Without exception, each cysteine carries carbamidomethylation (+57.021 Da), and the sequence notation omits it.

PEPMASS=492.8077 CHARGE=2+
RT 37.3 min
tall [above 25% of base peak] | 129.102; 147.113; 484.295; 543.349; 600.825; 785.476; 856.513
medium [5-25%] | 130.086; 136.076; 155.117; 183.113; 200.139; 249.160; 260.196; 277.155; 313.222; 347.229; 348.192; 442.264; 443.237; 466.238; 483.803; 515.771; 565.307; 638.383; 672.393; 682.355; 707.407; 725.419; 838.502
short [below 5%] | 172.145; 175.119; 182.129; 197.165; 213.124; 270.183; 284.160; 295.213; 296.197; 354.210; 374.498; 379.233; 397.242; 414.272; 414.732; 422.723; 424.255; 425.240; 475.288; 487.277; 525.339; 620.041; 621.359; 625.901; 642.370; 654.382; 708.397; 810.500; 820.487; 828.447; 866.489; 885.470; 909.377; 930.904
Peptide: KALEPVSLK
Estimated probability: 99%
Other candidates: -
Modifications: none
Theoretical neutral mass: 983.6015 Da
Matched intensity: 70%
Cleavages seen: 7 of 8
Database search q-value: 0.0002
Order not fixed by the main ion series: P5-V6
Ion assignments: 129.102 = y1-18, 130.086 = y1-17, 147.113 = y1, 172.145 = a2, 182.129 = b2-18, 183.113 = b2-17, 200.139 = b2, 213.124 = b4-17(2+), 260.196 = y2, 284.160 = internal-PVS, 295.213 = b3-18, 296.197 = b3-17, 313.222 = b3, 347.229 = y3, 354.210 = b7-18(2+), 397.242 = internal-PVSL, 414.272 = a4, 424.255 = b4-18, 425.240 = b4-17, 442.264 = b4, 483.803 = precursor-18(2+), 484.295 = precursor-17(2+), 525.339 = y5-18, 543.349 = y5, 621.359 = b6-17, 638.383 = b6, 654.382 = y6-18, 672.393 = y6, 707.407 = b7-18, 708.397 = b7-17, 725.419 = b7, 785.476 = y7, 820.487 = b8-18, 838.502 = b8, 856.513 = y8

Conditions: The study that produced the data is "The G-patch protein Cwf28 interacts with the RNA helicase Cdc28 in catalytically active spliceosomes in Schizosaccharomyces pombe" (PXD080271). In terms of species, the sample is from Schizosaccharomyces pombe. The enzyme used for digestion was trypsin. Acquisition details: instrument LTQ Orbitrap Elite, fragmentation HCD.